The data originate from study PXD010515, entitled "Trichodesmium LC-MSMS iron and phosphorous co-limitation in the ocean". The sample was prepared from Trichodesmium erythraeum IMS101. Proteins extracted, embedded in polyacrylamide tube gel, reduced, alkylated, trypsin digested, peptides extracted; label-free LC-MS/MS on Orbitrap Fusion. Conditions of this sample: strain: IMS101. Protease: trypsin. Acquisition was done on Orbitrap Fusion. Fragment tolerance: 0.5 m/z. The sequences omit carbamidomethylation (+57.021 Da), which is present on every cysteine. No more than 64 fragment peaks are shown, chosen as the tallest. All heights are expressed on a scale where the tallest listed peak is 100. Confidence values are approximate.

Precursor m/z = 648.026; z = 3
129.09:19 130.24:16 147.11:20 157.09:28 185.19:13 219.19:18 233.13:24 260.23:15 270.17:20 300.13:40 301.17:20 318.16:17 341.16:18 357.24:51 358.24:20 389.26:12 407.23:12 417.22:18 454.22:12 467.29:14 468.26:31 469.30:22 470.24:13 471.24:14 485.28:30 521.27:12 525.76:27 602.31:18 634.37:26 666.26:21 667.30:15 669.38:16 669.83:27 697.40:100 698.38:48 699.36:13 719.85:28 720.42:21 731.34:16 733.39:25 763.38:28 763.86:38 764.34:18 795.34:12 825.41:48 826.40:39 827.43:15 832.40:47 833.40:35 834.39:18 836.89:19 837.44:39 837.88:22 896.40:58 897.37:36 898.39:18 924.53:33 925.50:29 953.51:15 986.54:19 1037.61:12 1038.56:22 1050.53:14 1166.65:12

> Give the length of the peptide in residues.
18 amino acid residues.

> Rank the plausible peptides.
VGIFSTGNELVKPDQPLK
P(correct): 0.99
Other possibilities: none found

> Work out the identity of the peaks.
129.09 a(2) or y(1)-H2O, 147.11 y(1), 157.09 b(2), 260.23 y(2), 270.17 b(3), 357.24 y(3), 417.22 b(4), 467.29 y(4)-H2O, 468.26 y(4)-NH3, 485.28 y(4), 634.37 a(7), 669.83 y(12)++, 697.40 y(6), 698.38 y(6) iso1, 719.85 y(13)++, 763.86 y(14)++, 825.41 y(7), 837.44 y(15)++, 924.53 y(8), 1037.61 y(9), 1166.65 y(10)

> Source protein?
Molybdopterin molybdenumtransferase (Tery_0767, Q117Y0), residues 182 to 199.

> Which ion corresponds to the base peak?
The identity of the m/z 697.40 peak is y(6): the last 6 residues (PDQPLK), charge 1+.

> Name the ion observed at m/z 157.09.
The signal at m/z 157.09 is annotated b(2): the first 2 residues (VG), charge 1+.

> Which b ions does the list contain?
b2, b3 and b4.